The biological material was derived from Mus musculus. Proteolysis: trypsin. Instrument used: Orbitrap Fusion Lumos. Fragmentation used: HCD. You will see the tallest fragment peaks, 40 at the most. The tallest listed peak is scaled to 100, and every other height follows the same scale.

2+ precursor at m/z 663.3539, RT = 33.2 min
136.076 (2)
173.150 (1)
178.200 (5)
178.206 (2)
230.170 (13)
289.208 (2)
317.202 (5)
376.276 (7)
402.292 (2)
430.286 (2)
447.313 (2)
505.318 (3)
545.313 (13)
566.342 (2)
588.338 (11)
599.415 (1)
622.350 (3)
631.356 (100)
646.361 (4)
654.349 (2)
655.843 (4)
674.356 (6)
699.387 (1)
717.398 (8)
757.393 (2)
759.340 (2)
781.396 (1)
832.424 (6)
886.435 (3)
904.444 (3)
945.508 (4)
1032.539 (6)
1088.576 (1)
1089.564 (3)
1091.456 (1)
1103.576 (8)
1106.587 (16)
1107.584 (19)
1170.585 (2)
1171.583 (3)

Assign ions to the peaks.
- intact tag, 230.170
- a1, 289.208
- b1, 317.202
- y1, 376.276
- a2, 402.292
- b2, 430.286
- y2, 505.318
- b3, 545.313
- precursor-64^2, 631.356
- a4, 646.361
- precursor-18^2, 654.349
- b4, 674.356
- y4-64, 717.398
- b5-64, 757.393
- y4, 781.396
- y5-64, 832.424
- b6-64, 886.435
- y6-64, 945.508

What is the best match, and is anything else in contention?
[TMT6plex]-SLDEM[Oxidation]EK[TMT6plex] (secure)

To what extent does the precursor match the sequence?
The error is -1.3 ppm, given a calculated m/z of 663.3548.

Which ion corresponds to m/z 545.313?
m/z 545.313 is identified as b3, representing the first 3 residues (SLD), charge 1+.